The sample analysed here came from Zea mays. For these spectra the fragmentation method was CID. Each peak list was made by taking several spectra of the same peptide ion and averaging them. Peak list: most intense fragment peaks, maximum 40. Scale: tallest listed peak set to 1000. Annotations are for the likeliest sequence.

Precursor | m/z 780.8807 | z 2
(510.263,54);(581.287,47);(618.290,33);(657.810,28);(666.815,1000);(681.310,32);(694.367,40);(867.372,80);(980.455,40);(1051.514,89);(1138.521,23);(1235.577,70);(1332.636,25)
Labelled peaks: 581.287 (b6), 618.290 (y13++), 657.810 (y14-H2O++), 666.815 (y14++), 681.310 (y7), 694.367 (b7), 867.372 (y9), 980.455 (y10), 1138.521 (y12), 1235.577 (y13), 1332.636 (y14)
Top candidate: DLPPSAIGEGSGFDAK, probability 0.90
Theoretical neutral mass: 1559.7468 Da
Bonds covered: 6 of 15
Residues the ladder does not order: D1-L2, S5-A6, G8-E9, G10-K16